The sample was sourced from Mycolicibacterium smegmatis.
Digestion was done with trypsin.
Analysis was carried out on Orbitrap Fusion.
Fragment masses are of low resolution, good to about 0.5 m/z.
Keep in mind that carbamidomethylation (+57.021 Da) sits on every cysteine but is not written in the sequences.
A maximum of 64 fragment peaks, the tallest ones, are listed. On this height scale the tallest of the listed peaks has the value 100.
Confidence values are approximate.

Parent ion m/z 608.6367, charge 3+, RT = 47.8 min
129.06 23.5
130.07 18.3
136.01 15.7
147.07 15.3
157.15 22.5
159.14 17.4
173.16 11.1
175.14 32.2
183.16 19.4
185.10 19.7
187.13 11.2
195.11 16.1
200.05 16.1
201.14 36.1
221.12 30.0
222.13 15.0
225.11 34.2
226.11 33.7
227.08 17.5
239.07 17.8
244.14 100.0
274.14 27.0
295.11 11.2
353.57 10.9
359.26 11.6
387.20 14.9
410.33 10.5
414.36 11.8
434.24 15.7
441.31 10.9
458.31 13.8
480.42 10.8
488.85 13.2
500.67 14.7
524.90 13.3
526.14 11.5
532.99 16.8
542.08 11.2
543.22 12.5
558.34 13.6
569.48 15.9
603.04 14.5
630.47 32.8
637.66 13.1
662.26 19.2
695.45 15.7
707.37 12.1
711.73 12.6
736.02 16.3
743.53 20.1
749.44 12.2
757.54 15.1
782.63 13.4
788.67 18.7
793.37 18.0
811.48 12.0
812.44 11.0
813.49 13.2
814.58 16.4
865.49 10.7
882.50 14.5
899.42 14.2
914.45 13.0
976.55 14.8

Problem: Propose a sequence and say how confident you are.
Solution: EVAEHGGMAQAISEGIPK
How sure: good
Alternative assignments: EAVEHGGMAQAISEGIPK - speculative

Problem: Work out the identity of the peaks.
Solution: 244.14 is y(2), 201.14 is a(2), 630.47 is y(6), 743.53 is y(7), 793.37 is b(8)-H2O, 814.58 is y(8), 147.07 is y(1), 603.04 is parent-H2O+++, 882.50 is b(9), 543.22 is y(5), 811.48 is b(8), 414.36 is y(4)

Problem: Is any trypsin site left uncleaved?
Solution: No.

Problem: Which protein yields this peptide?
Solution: Probable methylmalonyl-CoA mutase large subunit (MSMEG_3159, A0QX36), residues 443 to 460.

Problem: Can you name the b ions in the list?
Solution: b8 and b9.